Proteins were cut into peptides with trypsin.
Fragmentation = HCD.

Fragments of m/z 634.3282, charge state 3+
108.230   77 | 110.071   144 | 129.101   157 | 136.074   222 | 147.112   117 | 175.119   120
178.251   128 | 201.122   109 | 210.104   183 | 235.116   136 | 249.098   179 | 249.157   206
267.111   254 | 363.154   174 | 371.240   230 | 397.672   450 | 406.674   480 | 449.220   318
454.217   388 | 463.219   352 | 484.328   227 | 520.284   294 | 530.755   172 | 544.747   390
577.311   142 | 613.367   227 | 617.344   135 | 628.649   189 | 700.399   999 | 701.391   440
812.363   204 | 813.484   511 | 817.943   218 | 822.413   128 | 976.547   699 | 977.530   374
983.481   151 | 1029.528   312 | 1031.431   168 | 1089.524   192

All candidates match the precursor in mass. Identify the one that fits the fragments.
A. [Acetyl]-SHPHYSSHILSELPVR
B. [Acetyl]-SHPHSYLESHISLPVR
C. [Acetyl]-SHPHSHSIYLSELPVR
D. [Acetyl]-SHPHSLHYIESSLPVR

The answer is [Acetyl]-SHPHSHSIYLSELPVR, option C.

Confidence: high
Annotated peaks: 110.071 = immonium H, 136.074 = immonium Y, 175.119 = y1, 201.122 = internal SI, 249.098 = b2-H2O, 267.111 = b2, 363.154 = b6++, 371.240 = y3, 397.672 = b7-H2O++, 406.674 = b7++, 454.217 = b8-H2O++, 463.219 = b8++, 484.328 = y4, 544.747 = b9++, 613.367 = y5, 628.649 = prec-NH3+++, 700.399 = y6, 813.484 = y7, 817.943 = y14++, 976.547 = y8